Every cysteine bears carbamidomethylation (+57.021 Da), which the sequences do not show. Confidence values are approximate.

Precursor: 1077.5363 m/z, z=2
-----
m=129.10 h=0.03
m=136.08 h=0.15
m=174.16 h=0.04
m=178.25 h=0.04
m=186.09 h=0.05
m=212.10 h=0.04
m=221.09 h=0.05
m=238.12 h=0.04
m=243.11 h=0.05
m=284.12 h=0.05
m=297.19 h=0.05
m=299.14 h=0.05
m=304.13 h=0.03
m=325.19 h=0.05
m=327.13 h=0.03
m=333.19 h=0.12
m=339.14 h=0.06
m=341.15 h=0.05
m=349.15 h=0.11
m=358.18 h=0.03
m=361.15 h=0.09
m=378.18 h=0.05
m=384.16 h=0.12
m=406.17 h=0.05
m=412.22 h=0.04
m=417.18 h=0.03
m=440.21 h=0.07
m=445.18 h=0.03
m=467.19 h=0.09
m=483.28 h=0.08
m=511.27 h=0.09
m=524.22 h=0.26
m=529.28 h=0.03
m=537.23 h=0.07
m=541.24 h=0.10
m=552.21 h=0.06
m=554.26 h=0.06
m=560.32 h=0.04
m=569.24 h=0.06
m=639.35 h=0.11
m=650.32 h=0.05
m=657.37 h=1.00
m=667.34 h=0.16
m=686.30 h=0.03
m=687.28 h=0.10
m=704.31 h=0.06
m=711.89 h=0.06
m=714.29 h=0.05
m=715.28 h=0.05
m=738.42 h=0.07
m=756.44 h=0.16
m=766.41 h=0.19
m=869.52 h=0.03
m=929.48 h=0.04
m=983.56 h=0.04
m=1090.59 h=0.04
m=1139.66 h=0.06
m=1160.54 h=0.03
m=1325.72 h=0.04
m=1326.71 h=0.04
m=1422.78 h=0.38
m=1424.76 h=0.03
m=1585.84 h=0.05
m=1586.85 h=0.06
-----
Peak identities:
333.19 y2 +WK
560.32 y5 +GGL
657.37 y6 +P
756.44 y7 +V
869.52 y8 +I
983.56 y9 +N
1139.66 y11 +GV
1325.72 y13 +GE
1422.78 y14 +P
711.89 y14(2+)
1585.84 y15 +Y
221.09 b2 +YG
349.15 b3 +Q
406.17 b4 +G
569.24 b5 +Y
129.10 y1-18
552.21 b5-17
714.29 b6-18
715.28 b6-17
378.18 a4
541.24 a5
186.09 int(GQ)
212.10 int(PGG)
243.11 int(GQG)
284.12 int(PGE)
299.14 int(YY-28)
325.19 int(PGGL)
327.13 int(YY)
341.15 int(PGEG)
384.16 int(GYY)
440.21 int(PGEGV)
511.27 int(PGGLW)
554.26 int(PGEGVN)
136.08 immonium Y
1326.71 y13+i
1586.85 y15+i
Peptide candidates:
1) YGQGYYPGEGVNIVPGGLWK (99%)
Mods: none; Chemical formula: C102H144N24O28; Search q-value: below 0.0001

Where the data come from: The analysed material came from Caenorhabditis elegans. Sample details: material: whole body; genotype: wild type; treatment: Escherichia coli OP50 (control); time: 12 h post L4 (young adult); medium: peptone-free medium plates. Digest: trypsin. Mass spectrometer: Orbitrap Fusion Lumos. Fragmentation method: HCD.